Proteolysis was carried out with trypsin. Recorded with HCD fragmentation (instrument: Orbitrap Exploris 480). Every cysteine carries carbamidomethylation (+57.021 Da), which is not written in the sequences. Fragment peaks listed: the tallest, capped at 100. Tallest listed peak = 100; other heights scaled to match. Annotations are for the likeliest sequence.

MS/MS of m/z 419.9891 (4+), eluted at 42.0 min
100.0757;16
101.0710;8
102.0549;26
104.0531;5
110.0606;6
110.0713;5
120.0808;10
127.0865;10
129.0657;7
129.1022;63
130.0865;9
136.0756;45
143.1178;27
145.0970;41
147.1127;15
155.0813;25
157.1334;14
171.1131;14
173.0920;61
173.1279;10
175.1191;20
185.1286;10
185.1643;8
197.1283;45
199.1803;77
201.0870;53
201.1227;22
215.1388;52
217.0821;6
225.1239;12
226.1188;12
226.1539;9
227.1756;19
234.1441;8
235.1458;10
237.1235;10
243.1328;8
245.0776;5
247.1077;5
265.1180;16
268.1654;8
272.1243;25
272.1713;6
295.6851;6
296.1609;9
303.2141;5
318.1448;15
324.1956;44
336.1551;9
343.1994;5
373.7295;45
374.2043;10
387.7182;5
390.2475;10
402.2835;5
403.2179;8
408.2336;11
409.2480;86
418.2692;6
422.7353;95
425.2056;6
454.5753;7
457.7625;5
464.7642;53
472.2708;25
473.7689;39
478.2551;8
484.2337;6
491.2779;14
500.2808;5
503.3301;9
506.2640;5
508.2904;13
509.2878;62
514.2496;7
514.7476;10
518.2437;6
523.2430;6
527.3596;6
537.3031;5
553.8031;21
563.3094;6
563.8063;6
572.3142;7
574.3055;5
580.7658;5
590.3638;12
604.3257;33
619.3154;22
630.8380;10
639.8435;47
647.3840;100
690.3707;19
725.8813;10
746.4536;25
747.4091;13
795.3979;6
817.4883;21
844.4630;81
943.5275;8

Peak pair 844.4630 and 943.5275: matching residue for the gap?
The difference is 99.0645, which corresponds to valine (V), residue mass 99.0684.

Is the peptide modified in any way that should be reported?
No modifications to list.

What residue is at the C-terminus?
Arginine (R).

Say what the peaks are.
136.0756 imm. Y, 175.1191 y1, 199.1803 a2, 227.1756 b2, 318.1448 internal-ATY-H2O, 336.1551 internal-ATY, 374.2043 y6^2, 390.2475 y3, 403.2179 y10^3, 422.7353 y7^2, 472.2708 y8^2, 553.8031 y9^2, 604.3257 y10^2, 619.3154 y5, 630.8380 y11-H2O^2, 639.8435 y11^2, 690.3707 y12^2, 725.8813 y13^2, 747.4091 y6, 844.4630 y7, 943.5275 y8

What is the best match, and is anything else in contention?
{"LIATATYVPKNDKSR": "99%"}
Probably mixed in: ELAEAVGSTVKR (3+, m/z 420.57): 243.1328 b2, 303.2141 y2, 402.2835 y3, 503.3301 y4, 514.2496 b5, 590.3638 y5, 647.3840 y6, 746.4536 y7, 817.4883 y8